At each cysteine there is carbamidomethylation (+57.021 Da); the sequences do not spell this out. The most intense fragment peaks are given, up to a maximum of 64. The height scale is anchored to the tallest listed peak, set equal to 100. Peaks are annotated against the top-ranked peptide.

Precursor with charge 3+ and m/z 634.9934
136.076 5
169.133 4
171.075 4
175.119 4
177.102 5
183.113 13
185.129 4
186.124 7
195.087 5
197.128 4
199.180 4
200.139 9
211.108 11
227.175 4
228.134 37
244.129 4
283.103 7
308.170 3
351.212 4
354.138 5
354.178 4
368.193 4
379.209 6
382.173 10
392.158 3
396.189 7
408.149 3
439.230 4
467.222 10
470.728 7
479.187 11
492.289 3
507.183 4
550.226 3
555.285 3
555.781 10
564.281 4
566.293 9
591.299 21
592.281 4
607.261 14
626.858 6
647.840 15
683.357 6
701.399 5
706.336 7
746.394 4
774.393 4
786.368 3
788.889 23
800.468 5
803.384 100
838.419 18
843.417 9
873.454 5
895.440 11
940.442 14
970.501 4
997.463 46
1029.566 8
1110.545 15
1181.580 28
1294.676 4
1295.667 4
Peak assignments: internal PV-CO = 169.133; y1 = 175.119; internal AI = 185.129; internal GH = 195.087; internal PV = 197.128; a2 = 200.139; b2-NH3 = 211.108; b2 = 228.134; internal N(-nh3)GGA = 283.103; internal IGH = 308.170; internal AIGH = 379.209; y9(2+) = 470.728; y11(2+) = 555.781; y12(2+) = 591.299; b7-NH3 = 592.281; y6 = 607.261; y13(2+) = 647.840; y14(2+) = 683.357; y7 = 706.336; y8-NH3 = 786.368; y17(2+) = 788.889; y8 = 803.384; y18(2+) = 838.419; y19(2+) = 895.440; y9 = 940.442; y10 = 997.463; y11 = 1110.545; y12 = 1181.580; y13 = 1294.676
Leading candidate: LNVN(-nh3)GGAIAIGHPVGASGCR - 0.70 or other - 0.30

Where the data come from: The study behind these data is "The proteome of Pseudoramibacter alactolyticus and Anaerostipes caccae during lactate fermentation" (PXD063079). Species listed for the study: Anaerostipes caccae and Pseudoramibacter alactolyticus. Sample conditions: material: cells; time: mid-exponential phase. Protease for the digest: trypsin. The peptide ions were fragmented by HCD; the mass spectrometer was Q Exactive.